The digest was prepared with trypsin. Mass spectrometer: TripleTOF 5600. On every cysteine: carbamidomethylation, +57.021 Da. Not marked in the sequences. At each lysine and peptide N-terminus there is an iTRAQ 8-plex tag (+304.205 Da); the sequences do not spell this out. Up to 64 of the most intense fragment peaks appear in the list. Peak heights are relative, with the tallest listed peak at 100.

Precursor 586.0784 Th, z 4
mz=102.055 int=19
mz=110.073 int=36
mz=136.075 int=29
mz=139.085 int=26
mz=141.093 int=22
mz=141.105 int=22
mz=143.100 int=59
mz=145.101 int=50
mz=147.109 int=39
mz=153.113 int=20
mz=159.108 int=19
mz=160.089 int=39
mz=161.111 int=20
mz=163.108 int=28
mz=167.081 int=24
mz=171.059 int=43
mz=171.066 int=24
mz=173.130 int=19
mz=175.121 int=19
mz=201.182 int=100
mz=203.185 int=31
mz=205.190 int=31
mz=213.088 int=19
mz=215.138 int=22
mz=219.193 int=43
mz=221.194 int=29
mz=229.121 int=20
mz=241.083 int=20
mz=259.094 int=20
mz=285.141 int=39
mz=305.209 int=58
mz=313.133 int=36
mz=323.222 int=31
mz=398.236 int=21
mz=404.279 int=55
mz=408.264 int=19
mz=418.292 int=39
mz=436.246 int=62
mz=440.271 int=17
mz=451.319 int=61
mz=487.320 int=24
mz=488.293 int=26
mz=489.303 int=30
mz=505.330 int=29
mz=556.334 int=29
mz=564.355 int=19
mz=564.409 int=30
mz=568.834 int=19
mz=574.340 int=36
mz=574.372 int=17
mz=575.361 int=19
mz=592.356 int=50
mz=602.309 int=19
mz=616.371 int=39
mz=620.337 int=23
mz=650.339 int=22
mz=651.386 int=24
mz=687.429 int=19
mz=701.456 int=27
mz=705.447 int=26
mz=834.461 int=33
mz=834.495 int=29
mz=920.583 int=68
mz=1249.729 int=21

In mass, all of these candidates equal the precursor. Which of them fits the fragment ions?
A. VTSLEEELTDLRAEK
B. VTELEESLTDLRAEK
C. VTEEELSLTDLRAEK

VTSLEEELTDLRAEK, listed as A. Totals of matched b and y ions: 10 for A, 7 for B and 7 for C.

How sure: 0.99
Assignments: y5 = 920.583; y1 = 451.319; b1 = 404.279; b3 = 592.356; y8-H2O++ = 616.371; b3-H2O = 574.340; b5 = 834.495; b2 = 505.330; b4 = 705.447; b2-H2O = 487.320; y3 = 651.386; y8 = 1249.729; imm(E) = 102.055; a3 = 564.355; y7++ = 568.834; b4-H2O = 687.429